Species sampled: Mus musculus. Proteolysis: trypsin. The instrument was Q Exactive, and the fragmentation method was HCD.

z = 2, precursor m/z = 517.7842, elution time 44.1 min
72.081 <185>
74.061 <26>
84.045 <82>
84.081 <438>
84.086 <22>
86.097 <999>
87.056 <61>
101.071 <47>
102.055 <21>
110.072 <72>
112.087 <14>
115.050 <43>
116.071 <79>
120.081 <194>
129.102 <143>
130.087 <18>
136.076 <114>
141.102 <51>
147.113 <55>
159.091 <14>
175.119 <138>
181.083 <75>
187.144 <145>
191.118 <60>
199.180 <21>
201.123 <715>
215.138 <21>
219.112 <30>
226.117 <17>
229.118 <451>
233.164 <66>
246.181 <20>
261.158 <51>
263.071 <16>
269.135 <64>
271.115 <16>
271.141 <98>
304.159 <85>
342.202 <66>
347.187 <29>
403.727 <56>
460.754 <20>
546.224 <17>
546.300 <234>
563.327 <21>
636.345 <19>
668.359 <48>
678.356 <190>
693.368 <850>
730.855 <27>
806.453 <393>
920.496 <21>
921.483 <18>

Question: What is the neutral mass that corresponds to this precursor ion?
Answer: It comes to 1033.554 Da, via (m/z − 1.00728) × 2.

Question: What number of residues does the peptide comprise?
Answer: 7 residues.

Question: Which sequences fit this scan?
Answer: DLIFK[+114.0429]ER, strong

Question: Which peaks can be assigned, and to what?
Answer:
m/z 175.119: y1
m/z 304.159: y2
m/z 546.300: y3
m/z 693.368: y4
m/z 347.187: y4 2+
m/z 806.453: y5
m/z 403.727: y5 2+
m/z 229.118: b2
m/z 342.202: b3
m/z 201.123: a2
m/z 233.164: int. IF-CO
m/z 261.158: int. IF
m/z 84.045: immonium E-H2O
m/z 86.097: immonium L/I
m/z 102.055: immonium E
m/z 112.087: immonium R-NH3
m/z 120.081: immonium F

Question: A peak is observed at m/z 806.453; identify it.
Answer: m/z 806.453 is assigned as y5, that is, the last 5 residues (IFKER), charge 1+.

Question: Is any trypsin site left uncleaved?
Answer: Zero.

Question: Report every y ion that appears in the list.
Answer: y1, y2, y3, y4 and y5.

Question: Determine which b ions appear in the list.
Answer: b2 and b3.